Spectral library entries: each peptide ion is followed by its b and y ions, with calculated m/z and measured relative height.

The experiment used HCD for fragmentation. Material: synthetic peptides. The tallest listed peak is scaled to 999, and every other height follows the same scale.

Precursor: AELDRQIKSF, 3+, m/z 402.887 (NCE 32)
166.086 999 y1
201.087 540 b2
253.118 919 y2
381.213 376 y3
389.732 182 y6 2+
447.246 153 y7 2+
503.788 474 y8 2+
568.309 71 y9 2+
778.457 57 y6
893.484 128 y7

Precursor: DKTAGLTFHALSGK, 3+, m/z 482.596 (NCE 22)
147.113 45 y1
173.092 22 b3 2+
204.134 21 y2
244.129 195 b2
291.166 37 y3
306.677 88 y6 2+
344.187 9 b7 2+
345.177 52 b3
380.211 38 y7 2+
404.250 38 y4
416.214 17 b4
430.735 37 y8 2+
473.235 34 b5
475.287 107 y5
486.251 116 b9 2+
487.277 29 y9 2+
515.788 159 y10 2+
521.769 23 b10 2+
551.306 286 y11 2+
578.311 21 b11 2+
586.320 51 b6
601.830 999 y12 2+
612.346 88 y6
621.828 20 b12 2+
650.338 49 b13 2+
687.367 33 b7
759.415 60 y7
834.436 29 b8
860.462 46 y8
1030.568 18 y10

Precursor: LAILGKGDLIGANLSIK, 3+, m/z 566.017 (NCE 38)
147.113 208 y1
185.128 577 b2
260.197 148 y2
298.213 249 b3
347.229 272 y3
411.297 30 b4
441.276 14 b9 2+
460.313 113 y4
468.318 16 b5
574.356 153 y5
596.413 22 b6
614.867 100 y12 2+
643.377 155 y13 2+
645.393 90 y6
653.434 14 b7
699.919 138 y14 2+
702.414 999 y7
756.461 48 y15 2+
768.461 240 b8
791.980 47 y16 2+
815.499 230 y8
881.545 177 b9
928.583 89 y9
1043.609 60 y10
1100.631 244 y11
1228.726 13 y12
1285.747 66 y13
1398.832 14 y14

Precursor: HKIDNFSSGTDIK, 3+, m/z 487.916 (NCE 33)
147.113 378 y1
247.640 43 b4 2+
260.197 875 y2
266.161 194 b2
304.661 39 b5 2+
310.666 11 y6 2+
375.224 106 y3
378.195 73 b6 2+
379.245 90 b3
421.711 72 b7 2+
465.227 13 b8 2+
476.271 146 y4
494.272 256 b4
533.293 384 y5
601.775 61 b11 2+
608.315 229 b5
620.325 999 y6
707.357 995 y7
755.383 123 b6
854.425 73 y8
1202.544 12 b11

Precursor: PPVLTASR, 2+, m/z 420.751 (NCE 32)
175.119 68 y1
195.113 50 b2
262.151 17 y2
274.164 4 y5 2+
294.181 50 b3
333.188 61 y3
372.224 384 y7 2+
407.265 29 b4
434.236 294 y4
508.313 10 b5
547.320 870 y5
579.350 5 b6
646.388 485 y6
666.382 9 b7
743.441 999 y7

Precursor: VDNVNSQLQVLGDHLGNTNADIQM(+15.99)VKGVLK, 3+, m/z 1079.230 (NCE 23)
215.103 115 b2
260.197 148 y2
329.146 711 b3
416.287 111 y4
428.214 609 b4
542.257 227 b5
629.289 146 b6
757.348 124 b7
802.427 221 y15 2+
858.969 158 y16 2+
870.432 243 b8
927.499 263 y17 2+
998.490 290 b9
1013.523 999 y19 2+
1070.065 930 y20 2+
1097.559 304 b10
1103.030 122 b21 2+
1119.599 504 y21 2+
1183.628 542 y22 2+
1210.643 230 b11
1240.171 477 y23 2+
1304.200 229 y24 2+
1347.716 596 y25 2+
1404.737 905 y26 2+

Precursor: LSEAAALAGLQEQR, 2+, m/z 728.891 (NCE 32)
175.119 121 y1
201.123 141 b2
303.178 166 y2
330.166 78 b3
401.203 94 b4
432.220 68 y3
472.240 73 b5
543.277 165 b6
560.279 129 y4
656.361 34 b7
673.363 107 y5
727.398 20 b8
730.384 891 y6
801.421 999 y7
914.505 660 y8
985.543 609 y9
1056.580 404 y10
1127.617 175 y11
1256.659 55 y12
1343.691 32 y13

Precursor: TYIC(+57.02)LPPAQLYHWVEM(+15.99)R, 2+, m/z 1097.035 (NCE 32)
265.118 564 b2
378.202 201 b3
538.233 133 b4
674.827 91 y10 2+
723.353 170 y11 2+
771.880 999 y12 2+
873.404 150 y6
1036.467 111 y7
1445.699 250 y11
1542.752 804 y12

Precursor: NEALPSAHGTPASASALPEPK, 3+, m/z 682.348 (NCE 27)
147.113 49 y1
244.093 328 b2
244.166 119 y2
315.130 377 b3
428.214 73 b4
470.261 158 y4
534.290 61 y11 2+
583.345 30 y5
717.373 55 y15 2+
741.414 71 y7
809.415 999 y17 2+
812.451 36 y8
865.957 222 y18 2+
899.483 63 y9
901.476 492 y19 2+
970.520 26 y10
978.464 44 b10
1067.573 127 y11
1225.642 54 y13

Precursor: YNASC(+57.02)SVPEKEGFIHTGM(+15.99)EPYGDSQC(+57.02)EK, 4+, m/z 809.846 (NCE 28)
147.113 163 y1
276.155 94 y2
278.114 999 b2
349.151 237 b3
436.183 241 b4
436.186 241 y3
542.224 150 y9 2+
564.245 51 y4
651.277 422 y5
766.304 129 y6
819.023 123 y21 3+
823.325 406 y7
827.827 58 y14 2+
860.393 71 b15 2+
986.388 228 y8
987.742 300 b26 3+
1083.441 482 y9
1228.031 246 y21 2+
1416.541 60 y12
1517.588 70 y13